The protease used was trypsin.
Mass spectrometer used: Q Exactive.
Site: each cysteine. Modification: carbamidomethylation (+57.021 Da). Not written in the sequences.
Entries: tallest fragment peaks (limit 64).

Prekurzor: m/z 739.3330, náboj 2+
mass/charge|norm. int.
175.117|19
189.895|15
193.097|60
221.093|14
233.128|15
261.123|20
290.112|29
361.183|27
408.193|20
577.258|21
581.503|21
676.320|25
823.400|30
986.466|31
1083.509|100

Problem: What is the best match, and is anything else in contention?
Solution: {"GYSSPYFVTDADR": "confident"}

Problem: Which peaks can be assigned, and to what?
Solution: 175.117 = y1, 193.097 = a2, 221.093 = b2, 233.128 = PY-28 internal, 261.123 = PY internal, 290.112 = b3-18, 361.183 = y3, 408.193 = PYF internal, 577.258 = y5, 676.320 = y6, 823.400 = y7, 986.466 = y8, 1083.509 = y9

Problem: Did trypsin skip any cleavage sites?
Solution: Zero missed sites.